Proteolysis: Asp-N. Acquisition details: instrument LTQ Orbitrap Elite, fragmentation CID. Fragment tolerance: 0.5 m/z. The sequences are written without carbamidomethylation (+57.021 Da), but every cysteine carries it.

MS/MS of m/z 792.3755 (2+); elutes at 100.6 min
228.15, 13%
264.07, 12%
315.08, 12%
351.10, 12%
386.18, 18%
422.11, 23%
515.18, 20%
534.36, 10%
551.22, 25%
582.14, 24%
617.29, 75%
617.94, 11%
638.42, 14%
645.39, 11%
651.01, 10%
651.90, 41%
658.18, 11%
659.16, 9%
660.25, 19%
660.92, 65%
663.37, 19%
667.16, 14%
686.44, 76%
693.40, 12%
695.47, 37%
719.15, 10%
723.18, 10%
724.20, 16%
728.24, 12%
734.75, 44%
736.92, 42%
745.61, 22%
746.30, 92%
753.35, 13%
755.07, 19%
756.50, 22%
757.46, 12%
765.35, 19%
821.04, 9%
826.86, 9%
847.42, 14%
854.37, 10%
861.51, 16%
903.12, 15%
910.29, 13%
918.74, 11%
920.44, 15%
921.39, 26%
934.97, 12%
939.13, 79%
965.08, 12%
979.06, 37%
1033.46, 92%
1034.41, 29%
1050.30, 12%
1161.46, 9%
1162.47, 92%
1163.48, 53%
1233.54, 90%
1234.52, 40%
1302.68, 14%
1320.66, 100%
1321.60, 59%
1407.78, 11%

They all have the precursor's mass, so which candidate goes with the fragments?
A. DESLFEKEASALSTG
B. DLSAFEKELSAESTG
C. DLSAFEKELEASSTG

The answer is DLSAFEKELEASSTG, option C.

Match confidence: 0.99
Peak identities:
264.07 y3+
351.10 y4+
422.11 y5+
551.22 y6+
617.29 b11++
660.92 b12++
663.37 b6+
734.75 y14++
920.44 b8+
921.39 y9+
1033.46 b9+
1034.41 b9+ 13C
1050.30 y10+
1162.47 b10+
1163.48 b10+ 13C
1233.54 b11+
1234.52 b11+ 13C
1320.66 b12+
1321.60 b12+ 13C